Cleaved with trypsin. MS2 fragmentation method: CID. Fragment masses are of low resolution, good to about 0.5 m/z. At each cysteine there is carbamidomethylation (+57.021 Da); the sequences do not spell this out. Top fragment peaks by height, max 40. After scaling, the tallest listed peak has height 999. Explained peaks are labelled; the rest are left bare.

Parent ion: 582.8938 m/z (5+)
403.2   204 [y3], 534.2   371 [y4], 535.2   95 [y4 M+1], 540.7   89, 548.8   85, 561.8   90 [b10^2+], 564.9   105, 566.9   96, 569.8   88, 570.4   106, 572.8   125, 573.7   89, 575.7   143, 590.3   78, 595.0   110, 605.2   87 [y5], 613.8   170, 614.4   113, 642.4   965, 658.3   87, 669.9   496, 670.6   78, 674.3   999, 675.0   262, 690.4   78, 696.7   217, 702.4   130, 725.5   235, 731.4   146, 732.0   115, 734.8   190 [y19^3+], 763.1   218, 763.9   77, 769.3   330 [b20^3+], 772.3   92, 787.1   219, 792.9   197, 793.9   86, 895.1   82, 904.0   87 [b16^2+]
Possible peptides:
- DTQLHLDDALRGQDDLKEQLAMVER at M+1 (prob. 0.70)